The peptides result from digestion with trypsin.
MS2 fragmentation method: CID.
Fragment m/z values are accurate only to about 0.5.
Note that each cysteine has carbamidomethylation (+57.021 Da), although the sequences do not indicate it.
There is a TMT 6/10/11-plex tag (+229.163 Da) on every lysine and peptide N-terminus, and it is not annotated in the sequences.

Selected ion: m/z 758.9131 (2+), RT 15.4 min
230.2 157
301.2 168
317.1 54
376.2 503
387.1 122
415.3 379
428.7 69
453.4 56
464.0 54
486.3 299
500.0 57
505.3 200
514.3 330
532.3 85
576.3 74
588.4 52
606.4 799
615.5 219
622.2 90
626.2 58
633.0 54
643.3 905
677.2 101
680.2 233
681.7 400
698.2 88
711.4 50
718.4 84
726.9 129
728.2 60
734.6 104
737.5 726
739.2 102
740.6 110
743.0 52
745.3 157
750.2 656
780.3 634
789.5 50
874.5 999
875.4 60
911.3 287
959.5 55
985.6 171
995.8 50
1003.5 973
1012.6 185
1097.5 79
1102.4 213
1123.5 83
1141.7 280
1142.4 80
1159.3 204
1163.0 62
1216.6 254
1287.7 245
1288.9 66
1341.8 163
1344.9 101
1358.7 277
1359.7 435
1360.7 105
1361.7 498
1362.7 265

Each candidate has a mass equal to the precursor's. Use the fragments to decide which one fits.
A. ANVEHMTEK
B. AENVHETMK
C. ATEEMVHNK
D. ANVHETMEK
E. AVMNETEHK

Answer A: ANVEHMTEK. Matched fragment ions of the b and y series: 16 for A, 9 for B, 6 for C, 12 for D and 6 for E.

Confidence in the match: 99%
Fragment ions: b1 = 301.2 | y1 = 376.2 | a2 = 387.1 | b2 = 415.3 | y5-H2O 2+ = 428.7 | a3 = 486.3 | y2 = 505.3 | b3 = 514.3 | y3-H2O = 588.4 | y3 = 606.4 | b4-NH3 = 626.2 | b4 = 643.3 | y4 = 737.5 | precursor-H2O 2+ = 750.2 | b5 = 780.3 | y5 = 874.5 | y5 13C = 875.4 | b6 = 911.3 | y6-H2O = 985.6 | y6 = 1003.5 | b7 = 1012.6 | y7 = 1102.4 | b8-H2O = 1123.5 | b8 = 1141.7 | y8 = 1216.6